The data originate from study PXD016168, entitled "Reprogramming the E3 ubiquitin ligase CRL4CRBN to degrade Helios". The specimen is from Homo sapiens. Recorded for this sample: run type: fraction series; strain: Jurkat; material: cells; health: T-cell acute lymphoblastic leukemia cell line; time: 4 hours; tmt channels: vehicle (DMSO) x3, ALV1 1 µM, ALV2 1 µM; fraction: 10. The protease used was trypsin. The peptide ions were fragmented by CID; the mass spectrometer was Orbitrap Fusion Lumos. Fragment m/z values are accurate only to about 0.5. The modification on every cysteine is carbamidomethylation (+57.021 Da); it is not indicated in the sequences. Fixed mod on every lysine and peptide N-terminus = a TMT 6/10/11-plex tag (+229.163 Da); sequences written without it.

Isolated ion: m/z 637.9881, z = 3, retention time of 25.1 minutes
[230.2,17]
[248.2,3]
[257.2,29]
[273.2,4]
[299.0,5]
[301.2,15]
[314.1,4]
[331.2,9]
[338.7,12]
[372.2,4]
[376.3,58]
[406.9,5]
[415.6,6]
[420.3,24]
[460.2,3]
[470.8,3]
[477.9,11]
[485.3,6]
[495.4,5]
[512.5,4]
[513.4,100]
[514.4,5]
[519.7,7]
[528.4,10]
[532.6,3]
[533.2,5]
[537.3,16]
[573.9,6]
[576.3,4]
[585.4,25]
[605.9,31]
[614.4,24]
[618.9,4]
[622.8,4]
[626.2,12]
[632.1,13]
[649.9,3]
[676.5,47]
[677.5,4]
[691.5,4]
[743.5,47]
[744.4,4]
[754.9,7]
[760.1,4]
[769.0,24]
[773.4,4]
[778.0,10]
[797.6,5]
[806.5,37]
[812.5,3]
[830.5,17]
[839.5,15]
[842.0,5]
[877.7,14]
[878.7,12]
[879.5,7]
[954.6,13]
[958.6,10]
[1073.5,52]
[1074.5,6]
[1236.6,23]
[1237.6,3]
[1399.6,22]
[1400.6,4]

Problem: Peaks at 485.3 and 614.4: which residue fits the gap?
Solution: The difference is 129.1, which corresponds to glutamate (E), residue mass 129.0.

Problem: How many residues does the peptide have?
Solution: The peptide is 12 residues long.

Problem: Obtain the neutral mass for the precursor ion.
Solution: 1910.942 Da, the result of (m/z minus 1.00728) times 3.

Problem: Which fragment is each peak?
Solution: y1 +K 376.3; y2 +H 513.4; y2++ 257.2; y3 +Y 676.5; y3++ 338.7; y4 +Y 839.5; y4++ 420.3; y5 +D 954.6; y5++ 477.9; y7++ +SQ 585.4; y8++ +E 649.9; y11++ +PSE 806.5; b1 +A 301.2; b3 +PS 485.3; b4 +E 614.4; b5 +E 743.5; b6 +S 830.5; b7 +Q 958.6; b8 +D 1073.5; b8++ 537.3; b9 +Y 1236.6; b9++ 618.9; b10 +Y 1399.6; b11++ +H 769.0; y2-H2O 495.4; y7-H2O++ 576.3; b6-H2O 812.5; b6-H2O++ 406.9; b8-H2O++ 528.4; b10-H2O++ 691.5; a1 273.2; precursor-H2O+++ 632.1; y2 M+1 514.4; y3 M+1 677.5; b5 M+1 744.4; b8 M+1 1074.5; b9 M+1 1237.6; b10 M+1 1400.6

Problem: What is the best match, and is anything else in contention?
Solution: APSEESQDYYHK [0.99]